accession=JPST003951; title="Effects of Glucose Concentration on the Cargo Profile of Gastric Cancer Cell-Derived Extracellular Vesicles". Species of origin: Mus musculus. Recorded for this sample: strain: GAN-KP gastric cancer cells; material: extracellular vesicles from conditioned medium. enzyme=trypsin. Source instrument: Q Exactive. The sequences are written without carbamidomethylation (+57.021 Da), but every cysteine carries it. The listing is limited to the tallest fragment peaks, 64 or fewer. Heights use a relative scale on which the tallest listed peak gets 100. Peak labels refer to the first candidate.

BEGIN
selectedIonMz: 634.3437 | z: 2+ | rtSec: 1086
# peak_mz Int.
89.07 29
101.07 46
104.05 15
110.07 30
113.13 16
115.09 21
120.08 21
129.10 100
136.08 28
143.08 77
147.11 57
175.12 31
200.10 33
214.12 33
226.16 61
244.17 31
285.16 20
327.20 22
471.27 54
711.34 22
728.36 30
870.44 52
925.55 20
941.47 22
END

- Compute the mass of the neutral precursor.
  1266.673 Da, where the mass equals 2 times (m/z − 1.00728).

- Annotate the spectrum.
  175.12 y1, 471.27 y4, 728.36 y7, 870.44 y9, 941.47 y10, 143.08 b2, 214.12 b3, 327.20 b4, 711.34 y7-NH3, 115.09 a2, 285.16 internal AAAA, 101.07 immonium Q

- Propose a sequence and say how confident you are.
  AAALAAAAADAPQR
Chance of being right: 0.99

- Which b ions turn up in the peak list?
  b2, b3 and b4.